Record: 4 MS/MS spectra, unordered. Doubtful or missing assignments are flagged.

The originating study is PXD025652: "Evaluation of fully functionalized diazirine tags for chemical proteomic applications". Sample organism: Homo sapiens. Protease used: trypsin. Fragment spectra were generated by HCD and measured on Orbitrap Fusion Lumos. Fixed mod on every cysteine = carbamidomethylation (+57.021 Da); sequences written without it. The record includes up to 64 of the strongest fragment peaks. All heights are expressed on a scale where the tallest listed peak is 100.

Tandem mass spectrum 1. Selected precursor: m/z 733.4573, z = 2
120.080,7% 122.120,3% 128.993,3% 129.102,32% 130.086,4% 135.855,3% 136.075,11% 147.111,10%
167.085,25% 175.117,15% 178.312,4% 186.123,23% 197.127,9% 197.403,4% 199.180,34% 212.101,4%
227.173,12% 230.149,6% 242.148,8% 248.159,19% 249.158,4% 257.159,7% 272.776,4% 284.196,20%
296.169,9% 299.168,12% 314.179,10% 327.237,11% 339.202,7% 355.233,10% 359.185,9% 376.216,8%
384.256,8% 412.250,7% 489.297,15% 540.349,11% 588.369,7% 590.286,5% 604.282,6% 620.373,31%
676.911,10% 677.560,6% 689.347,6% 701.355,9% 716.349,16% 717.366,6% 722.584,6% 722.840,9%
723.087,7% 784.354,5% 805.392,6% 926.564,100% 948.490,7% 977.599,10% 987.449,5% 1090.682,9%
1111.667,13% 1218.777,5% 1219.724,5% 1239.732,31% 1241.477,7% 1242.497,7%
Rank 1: IIGAGKPAAVVLQTK - 0.99
Fragment ions: y1 at 147.111; y2 at 248.159; y3 at 376.216; y4 at 489.297; y5 at 588.369; y9 at 926.564; y11 at 1111.667; y13 at 1239.732; y13^2 at 620.373; y14^2 at 676.911; b2 at 227.173; b3 at 284.196; b4 at 355.233; b5 at 412.250; b6 at 540.349; b11 at 977.599; b12 at 1090.682; b13 at 1218.777; y1-H2O at 129.102; y1-NH3 at 130.086; y2-H2O at 230.149; y3-NH3 at 359.185; a2 at 199.180; a4 at 327.237; a5 at 384.256; internal GK at 186.123; internal LQ at 242.148; internal AGK at 257.159; internal IGAG at 299.168; internal GAGK at 314.179; internal PAAV at 339.202

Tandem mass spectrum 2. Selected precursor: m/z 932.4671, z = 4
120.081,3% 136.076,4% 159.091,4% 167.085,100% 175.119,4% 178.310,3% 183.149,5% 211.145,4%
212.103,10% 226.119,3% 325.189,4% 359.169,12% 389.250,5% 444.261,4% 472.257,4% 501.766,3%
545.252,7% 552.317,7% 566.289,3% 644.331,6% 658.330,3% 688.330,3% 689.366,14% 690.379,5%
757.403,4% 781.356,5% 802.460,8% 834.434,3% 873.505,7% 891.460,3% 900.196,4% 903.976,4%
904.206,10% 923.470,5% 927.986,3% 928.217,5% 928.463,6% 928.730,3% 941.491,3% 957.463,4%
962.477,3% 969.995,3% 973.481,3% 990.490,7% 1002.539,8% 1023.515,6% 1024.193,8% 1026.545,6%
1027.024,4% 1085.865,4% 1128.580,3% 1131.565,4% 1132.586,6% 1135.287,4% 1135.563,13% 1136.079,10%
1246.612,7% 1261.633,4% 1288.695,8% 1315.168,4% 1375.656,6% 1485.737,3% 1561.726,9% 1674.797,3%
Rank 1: IPNFWVTTFVN(+0.98)HPQVSALLGEEDEEALHYLTR - 0.45 / IPNFWVTTFVNHPQVSALLGEEDEEALHYLTR selected as M+1 - 0.45
Fragment ions (top candidate): y1 at 175.119; y3 at 389.250; y4 at 552.317; y5 at 689.366; y6 at 802.460; y7 at 873.505; y8 at 1002.539; y8^2 at 501.766; y9 at 1131.565; y9^2 at 566.289; y10 at 1246.612; y11 at 1375.656; y11^2 at 688.330; y13 at 1561.726; y13^2 at 781.356; y14 at 1674.797; y17^2 at 973.481; y20^2 at 1135.563; y22^2 at 1261.633; y24^3 at 923.470; y26^2 at 1485.737; y28^3 at 1085.865; b2 at 211.145; b3 at 325.189; b4 at 472.257; b5 at 658.330; b6 at 757.403; b15^2 at 891.460; b18^2 at 1027.024; b8-H2O at 941.491; a2 at 183.149; a4 at 444.261; p-NH3^4 at 928.217; internal PN at 212.103; internal PQ at 226.119; internal PNF at 359.169; internal PNFW at 545.252; imm(F) at 120.081; imm(Y) at 136.076; imm(W) at 159.091; p-NH3^4+i at 928.463

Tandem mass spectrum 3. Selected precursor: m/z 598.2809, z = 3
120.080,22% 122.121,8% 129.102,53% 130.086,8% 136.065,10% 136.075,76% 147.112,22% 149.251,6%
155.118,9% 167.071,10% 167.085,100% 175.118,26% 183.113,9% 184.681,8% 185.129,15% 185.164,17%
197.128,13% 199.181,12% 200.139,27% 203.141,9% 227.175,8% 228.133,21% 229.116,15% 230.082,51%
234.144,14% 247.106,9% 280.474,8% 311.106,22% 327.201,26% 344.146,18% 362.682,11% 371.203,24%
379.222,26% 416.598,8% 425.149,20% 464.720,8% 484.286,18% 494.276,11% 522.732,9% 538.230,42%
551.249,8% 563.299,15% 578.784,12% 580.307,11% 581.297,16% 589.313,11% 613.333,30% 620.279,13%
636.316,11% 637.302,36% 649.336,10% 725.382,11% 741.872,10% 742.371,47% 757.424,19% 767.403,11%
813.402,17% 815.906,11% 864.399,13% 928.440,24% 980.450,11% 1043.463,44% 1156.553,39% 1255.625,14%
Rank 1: YM(+15.99)NLVLDDAEEIHSK - 0.99
Fragment ions: y1 at 147.112; y2 at 234.144; y3 at 371.203; y4 at 484.286; y5 at 613.333; y6 at 742.371; y7 at 813.402; y8 at 928.440; y8^2 at 464.720; y9 at 1043.463; y10 at 1156.553; y10^2 at 578.784; y11 at 1255.625; y13^2 at 741.872; b2 at 311.106; b3 at 425.149; b4 at 538.230; b5 at 637.302; b8 at 980.450; y1-H2O at 129.102; y1-NH3 at 130.086; y6-H2O^2 at 362.682; b2-CH4SO at 247.106; b5-NH3 at 620.279; internal NL-CO at 200.139; internal NL at 228.133; internal LD at 229.116; internal NLV at 327.201; internal LDD at 344.146; imm(Y) at 136.075

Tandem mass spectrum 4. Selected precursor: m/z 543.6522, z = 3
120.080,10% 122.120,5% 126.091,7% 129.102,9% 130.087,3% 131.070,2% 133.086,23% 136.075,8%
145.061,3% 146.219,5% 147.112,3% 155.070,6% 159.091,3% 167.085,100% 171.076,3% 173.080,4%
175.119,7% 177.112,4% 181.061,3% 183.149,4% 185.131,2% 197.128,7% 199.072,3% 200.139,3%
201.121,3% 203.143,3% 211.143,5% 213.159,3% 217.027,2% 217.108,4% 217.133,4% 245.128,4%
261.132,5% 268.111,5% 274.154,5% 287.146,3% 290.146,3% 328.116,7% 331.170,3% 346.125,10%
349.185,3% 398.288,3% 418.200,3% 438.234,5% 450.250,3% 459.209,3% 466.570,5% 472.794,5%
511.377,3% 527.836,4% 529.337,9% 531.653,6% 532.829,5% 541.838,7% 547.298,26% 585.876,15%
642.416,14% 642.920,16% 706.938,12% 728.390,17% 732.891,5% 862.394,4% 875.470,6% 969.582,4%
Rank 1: (+27.99)-STELLIRKLPFQR - 0.85 / something else - 0.15
Fragment ions: y1 at 175.119; y3 at 450.250; y4 at 547.298; y4^2 at 274.154; y7^2 at 472.794; y8^2 at 529.337; y9^2 at 585.876; y10^2 at 642.416; y11^2 at 706.938; b3 at 346.125; b4 at 459.209; b8 at 969.582; b9^2 at 541.838; b2-H2O at 199.072; b3-H2O at 328.116; b9-H2O^2 at 532.829; internal IRK at 398.288; imm(F) at 120.080; y10^2+i at 642.920